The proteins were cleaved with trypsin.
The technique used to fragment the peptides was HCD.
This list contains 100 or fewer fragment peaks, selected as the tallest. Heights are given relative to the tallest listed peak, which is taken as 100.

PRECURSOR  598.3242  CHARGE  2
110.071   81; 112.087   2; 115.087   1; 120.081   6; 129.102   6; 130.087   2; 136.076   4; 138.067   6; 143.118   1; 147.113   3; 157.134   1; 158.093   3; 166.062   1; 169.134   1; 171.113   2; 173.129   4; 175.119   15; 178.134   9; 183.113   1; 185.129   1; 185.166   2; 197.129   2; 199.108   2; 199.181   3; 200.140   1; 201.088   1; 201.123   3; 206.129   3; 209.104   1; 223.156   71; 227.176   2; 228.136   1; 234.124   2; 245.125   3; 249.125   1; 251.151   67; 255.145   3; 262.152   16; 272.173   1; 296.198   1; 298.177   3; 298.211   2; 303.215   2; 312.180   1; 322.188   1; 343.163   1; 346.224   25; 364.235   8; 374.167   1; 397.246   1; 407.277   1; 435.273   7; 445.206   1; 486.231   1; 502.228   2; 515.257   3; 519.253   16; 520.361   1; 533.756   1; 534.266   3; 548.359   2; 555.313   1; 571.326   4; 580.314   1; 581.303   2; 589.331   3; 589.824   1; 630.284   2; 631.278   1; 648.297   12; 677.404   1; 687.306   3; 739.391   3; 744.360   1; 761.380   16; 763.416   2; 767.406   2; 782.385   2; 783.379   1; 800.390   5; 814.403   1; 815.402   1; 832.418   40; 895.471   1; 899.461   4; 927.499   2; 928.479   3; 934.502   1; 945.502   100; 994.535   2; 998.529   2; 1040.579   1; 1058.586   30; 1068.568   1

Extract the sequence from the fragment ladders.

The neutral mass of the precursor (m/z 598.3242, 2+) is 1194.634 Da.

The y ions, taken from the C-terminus, build up from water plus a proton (19.018):
y1 175.119: +156.101 = R
y2 262.152: +87.033 = S
y 519.253: +257.101 = a mass that would fit A + W, or E + Q
y 648.297: +129.044 = E
y 761.380: +113.083 = L/I
y 832.418: +71.038 = A
y 945.502: +113.084 = L/I
y 1058.586: +113.084 = L/I
Step from the final y ion to the whole peptide (MH+): 137.06 = H

b-ion ladder, read starting at the N-terminus, from a single proton (1.007):
b2 251.151: +250.144 = a mass that would fit H + L/I
b3 364.235: +113.084 = L/I
b4 435.273: +71.038 = A
b5 548.359: +113.086 = L/I
b6 677.404: +129.045 = E
b 934.502: +257.098 = a mass that would fit A + W, or E + Q
Taking water and the last b ion from MH+ leaves 243.13 = a mass that would fit D + K, or R + S

These steps get as far as HLLALE<257.098>SR, leaving the gaps open. L = Leu or Ile.

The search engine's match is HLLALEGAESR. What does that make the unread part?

- GAE: calculated 257.101, observed 257.098
The whole peptide comes to 1194.636 Da, against 1194.634 measured.

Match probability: 99%
Marked peaks:
| m/z | ion |
|---|---|
| 175.119 | y1 |
| 262.152 | y2 |
| 519.253 | y5 |
| 648.297 | y6 |
| 761.380 | y7 |
| 832.418 | y8 |
| 945.502 | y9 |
| 1058.586 | y10 |
| 251.151 | b2 |
| 364.235 | b3 |
| 435.273 | b4 |
| 548.359 | b5 |
| 677.404 | b6 |
| 934.502 | b9 |
| 158.093 | y1-NH3 |
| 245.125 | y2-NH3 |
| 374.167 | y3-NH3 |
| 445.206 | y4-NH3 |
| 502.228 | y5-NH3 |
| 630.284 | y6-H2O |
| 744.360 | y7-NH3 |
| 814.403 | y8-H2O |
| 927.499 | y9-H2O |
| 928.479 | y9-NH3 |
| 1040.579 | y10-H2O |
| 346.224 | b3-H2O |
| 223.156 | a2 |
| 407.277 | a4 |
| 520.361 | a5 |
| 157.134 | internal LA-CO |
| 185.129 | internal LA |
| 199.181 | internal LL-CO |
| 201.088 | internal AE |
| 227.176 | internal LL |
| 298.211 | internal LLA |
| 110.071 | immonium H |
| 112.087 | immonium R-NH3 |